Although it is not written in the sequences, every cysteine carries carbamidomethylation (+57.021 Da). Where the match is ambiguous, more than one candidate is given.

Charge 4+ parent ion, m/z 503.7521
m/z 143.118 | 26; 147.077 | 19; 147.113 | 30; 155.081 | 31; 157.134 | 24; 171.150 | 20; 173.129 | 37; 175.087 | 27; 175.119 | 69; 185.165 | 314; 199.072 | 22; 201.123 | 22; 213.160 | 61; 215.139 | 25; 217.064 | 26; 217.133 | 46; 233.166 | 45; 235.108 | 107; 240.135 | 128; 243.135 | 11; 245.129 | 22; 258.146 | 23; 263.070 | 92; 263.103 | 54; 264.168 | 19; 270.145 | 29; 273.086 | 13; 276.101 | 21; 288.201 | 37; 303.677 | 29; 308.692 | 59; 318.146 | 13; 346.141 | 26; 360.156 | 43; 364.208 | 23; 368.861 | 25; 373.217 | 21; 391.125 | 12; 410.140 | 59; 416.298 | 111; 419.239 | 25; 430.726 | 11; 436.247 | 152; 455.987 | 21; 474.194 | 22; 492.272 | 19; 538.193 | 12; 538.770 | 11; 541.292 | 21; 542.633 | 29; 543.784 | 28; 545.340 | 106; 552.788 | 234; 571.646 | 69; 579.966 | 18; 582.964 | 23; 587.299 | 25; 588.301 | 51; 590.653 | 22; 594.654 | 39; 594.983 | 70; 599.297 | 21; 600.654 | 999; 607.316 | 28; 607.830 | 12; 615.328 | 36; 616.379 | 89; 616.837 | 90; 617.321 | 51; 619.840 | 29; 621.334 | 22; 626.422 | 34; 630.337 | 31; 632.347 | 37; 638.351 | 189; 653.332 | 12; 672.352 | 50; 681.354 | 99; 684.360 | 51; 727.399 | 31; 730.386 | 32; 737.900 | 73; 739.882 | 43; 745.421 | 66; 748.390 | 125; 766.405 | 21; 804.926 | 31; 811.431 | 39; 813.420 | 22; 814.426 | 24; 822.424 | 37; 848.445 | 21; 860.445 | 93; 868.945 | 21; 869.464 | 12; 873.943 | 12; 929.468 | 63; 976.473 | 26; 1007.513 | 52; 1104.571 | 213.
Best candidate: GAM[Oxidation]DFIEKPFDEAELRK
Assignment confidence: 99%
PTMs: oxidation on M3; Elemental formula: C89H138N22O29S; Calculated mass: 2010.9721 Da; Bonds covered: 13 of 16; Protein: Response regulator (styR, A0A095FFG9)
Peaks accounted for: 147.113 = y1, 264.168 = y4-H2O^2, 276.101 = b3, 308.692 = y5^2, 360.156 = internal PFD, 364.208 = y6-H2O^2, 368.861 = y9^3, 373.217 = y6^2, 391.125 = b4, 410.140 = internal M[Oxidation]DF, 416.298 = y3, 430.726 = y7^2, 492.272 = y12^3, 538.193 = b5, 541.292 = y13^3, 543.784 = y9-H2O^2, 545.340 = y4, 552.788 = y9^2, 607.830 = y10-H2O^2, 616.379 = y5, 616.837 = y10^2, 672.352 = y11-H2O^2, 681.354 = y11^2, 727.399 = y6-H2O, 737.900 = y12^2, 745.421 = y6, 811.431 = y13^2, 860.445 = y7, 868.945 = y14^2, 1007.513 = y8, 1104.571 = y9

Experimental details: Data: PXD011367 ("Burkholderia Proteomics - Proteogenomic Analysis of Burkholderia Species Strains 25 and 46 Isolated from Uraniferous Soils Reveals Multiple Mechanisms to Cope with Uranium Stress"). Material from Burkholderia sp. H5.7(2011) was analysed. Sample details: strain: SRS-46; genome: SAMN08567954; material: cells; treatment: uranyl nitrate; dose: 1000 µM uranium; time: 1 day; medium: 4 M medium with 0.04% yeast extract. Peptides were produced with trypsin as the protease. Source instrument: Q Exactive.